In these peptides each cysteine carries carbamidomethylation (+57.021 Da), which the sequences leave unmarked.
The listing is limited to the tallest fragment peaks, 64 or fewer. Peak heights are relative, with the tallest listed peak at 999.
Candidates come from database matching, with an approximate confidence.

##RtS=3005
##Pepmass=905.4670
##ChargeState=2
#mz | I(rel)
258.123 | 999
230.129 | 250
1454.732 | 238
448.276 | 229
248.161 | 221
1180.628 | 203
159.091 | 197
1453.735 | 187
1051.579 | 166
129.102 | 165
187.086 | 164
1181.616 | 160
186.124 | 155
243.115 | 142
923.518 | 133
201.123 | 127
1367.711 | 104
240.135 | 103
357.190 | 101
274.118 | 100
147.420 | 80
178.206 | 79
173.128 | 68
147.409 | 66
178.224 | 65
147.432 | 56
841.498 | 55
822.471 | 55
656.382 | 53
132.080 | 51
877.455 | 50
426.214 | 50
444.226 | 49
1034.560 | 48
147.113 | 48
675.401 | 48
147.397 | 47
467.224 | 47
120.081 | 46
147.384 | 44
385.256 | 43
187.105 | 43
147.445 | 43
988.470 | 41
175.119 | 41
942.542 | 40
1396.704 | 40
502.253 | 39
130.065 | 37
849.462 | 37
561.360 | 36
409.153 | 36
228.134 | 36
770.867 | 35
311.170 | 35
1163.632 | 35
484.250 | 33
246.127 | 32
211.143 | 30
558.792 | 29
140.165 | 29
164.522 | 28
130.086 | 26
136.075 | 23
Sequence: AWVSWEQTFNITVTK 99%
Mods: none | Intensity explained: 67% | Cleavages seen: 12 of 14 | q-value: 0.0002 | Precursor neutral mass: 1808.919 Da | Order taken from the database: A1-W2, T12-V13
Annotation: 120.081 (imm F) | 129.102 (y_1-H2O) | 130.086 (y_1-NH3) | 147.113 (y_1) | 159.091 (imm W) | 173.128 (internal TV-CO) | 187.105 (internal VS) | 201.123 (internal TV) | 228.134 (internal NI) | 230.129 (a_2) | 246.127 (internal SW-CO) | 248.161 (y_2) | 258.123 (b_2) | 274.118 (internal SW) | 357.190 (b_3) | 426.214 (b_4-H2O) | 444.226 (b_4) | 448.276 (y_4) | 561.360 (y_5) | 675.401 (y_6) | 822.471 (y_7) | 923.518 (y_8) | 1034.560 (y_9-NH3) | 1051.579 (y_9) | 1180.628 (y_10) | 1181.616 (y_10 iso1) | 1453.735 (y_12) | 1454.732 (y_12 iso1)

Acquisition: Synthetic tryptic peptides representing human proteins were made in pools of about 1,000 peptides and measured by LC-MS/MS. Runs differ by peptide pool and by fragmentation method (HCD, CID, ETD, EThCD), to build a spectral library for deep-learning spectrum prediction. Sample conditions: run type: standard; material: synthetic tryptic peptide pool. Data were collected with HCD fragmentation on Orbitrap Fusion ETD. Sample: chemically synthesised peptides.